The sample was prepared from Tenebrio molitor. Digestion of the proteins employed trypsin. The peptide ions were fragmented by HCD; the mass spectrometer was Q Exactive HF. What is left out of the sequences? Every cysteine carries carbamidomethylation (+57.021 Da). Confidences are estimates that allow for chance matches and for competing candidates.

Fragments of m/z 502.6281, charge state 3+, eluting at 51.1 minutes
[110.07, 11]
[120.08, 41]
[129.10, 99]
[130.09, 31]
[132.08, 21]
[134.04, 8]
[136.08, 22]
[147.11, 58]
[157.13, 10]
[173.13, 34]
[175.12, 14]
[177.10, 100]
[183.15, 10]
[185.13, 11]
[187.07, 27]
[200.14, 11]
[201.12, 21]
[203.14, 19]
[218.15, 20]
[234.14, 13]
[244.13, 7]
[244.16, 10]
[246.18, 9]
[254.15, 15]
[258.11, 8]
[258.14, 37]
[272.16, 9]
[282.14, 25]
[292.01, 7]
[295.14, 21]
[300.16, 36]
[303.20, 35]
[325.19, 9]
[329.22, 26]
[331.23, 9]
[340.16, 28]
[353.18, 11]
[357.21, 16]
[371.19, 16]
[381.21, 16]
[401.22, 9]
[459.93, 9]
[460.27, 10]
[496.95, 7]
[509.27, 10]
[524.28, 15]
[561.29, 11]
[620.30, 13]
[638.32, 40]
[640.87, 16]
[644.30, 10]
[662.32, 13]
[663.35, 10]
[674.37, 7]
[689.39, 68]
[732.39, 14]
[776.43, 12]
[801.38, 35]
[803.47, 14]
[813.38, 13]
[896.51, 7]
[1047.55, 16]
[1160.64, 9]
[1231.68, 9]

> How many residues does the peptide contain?
The peptide has 13 residues.

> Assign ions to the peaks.
147.11	y1 +K
218.15	y2 +A
331.23	y3 +L
896.51	y8
640.87	y11^2 +LDR
689.39	y12^2 +P
459.93	y12^3
129.10	y1-18
130.09	y1-17
200.14	y2-18
201.12	y2-17
496.95	parent-17^3
460.27	y12^3 13C

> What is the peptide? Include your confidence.
1. KPLDRPPLEELAK (confidence 99%)